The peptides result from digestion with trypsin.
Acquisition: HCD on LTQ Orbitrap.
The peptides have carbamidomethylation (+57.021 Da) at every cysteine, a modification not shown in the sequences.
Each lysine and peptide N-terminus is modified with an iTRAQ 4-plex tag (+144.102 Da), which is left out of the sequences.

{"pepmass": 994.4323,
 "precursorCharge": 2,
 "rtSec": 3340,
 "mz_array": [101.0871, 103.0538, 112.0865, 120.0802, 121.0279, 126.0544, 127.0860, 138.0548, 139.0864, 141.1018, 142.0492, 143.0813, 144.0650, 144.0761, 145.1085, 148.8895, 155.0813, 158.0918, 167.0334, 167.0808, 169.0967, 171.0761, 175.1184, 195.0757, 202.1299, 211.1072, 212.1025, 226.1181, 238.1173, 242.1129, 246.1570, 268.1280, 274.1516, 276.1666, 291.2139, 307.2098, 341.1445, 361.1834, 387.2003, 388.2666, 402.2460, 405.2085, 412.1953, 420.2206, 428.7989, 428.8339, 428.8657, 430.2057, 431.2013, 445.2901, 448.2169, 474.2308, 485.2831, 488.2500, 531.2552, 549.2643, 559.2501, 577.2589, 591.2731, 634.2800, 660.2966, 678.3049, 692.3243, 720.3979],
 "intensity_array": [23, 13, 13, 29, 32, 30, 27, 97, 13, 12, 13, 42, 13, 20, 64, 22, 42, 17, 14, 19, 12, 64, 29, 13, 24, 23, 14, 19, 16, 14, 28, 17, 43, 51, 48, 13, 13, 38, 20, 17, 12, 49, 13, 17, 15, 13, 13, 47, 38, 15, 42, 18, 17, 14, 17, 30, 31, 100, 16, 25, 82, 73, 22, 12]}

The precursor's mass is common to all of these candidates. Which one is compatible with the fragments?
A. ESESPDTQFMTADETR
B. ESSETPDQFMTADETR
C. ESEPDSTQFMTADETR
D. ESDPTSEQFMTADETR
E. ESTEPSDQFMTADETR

Candidate B. Totals of matched b and y ions: 8 for A, 10 for B, 7 for C, 7 for D and 7 for E.

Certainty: confident, 99%
Annotated peaks: 175.1184 -> y1, 276.1666 -> y2, 405.2085 -> y3, 591.2731 -> y5, 692.3243 -> y6, 274.1516 -> b1, 361.1834 -> b2, 448.2169 -> b3, 577.2589 -> b4, 678.3049 -> b5, 158.0918 -> y1-NH3, 387.2003 -> y3-H2O, 430.2057 -> b3-H2O, 559.2501 -> b4-H2O, 660.2966 -> b5-H2O, 246.1570 -> a1, 420.2206 -> a3, 549.2643 -> a4, 341.1445 -> PDQ internal, 112.0865 -> imm. R-NH3, 120.0802 -> imm. F, 145.1085 -> intact tag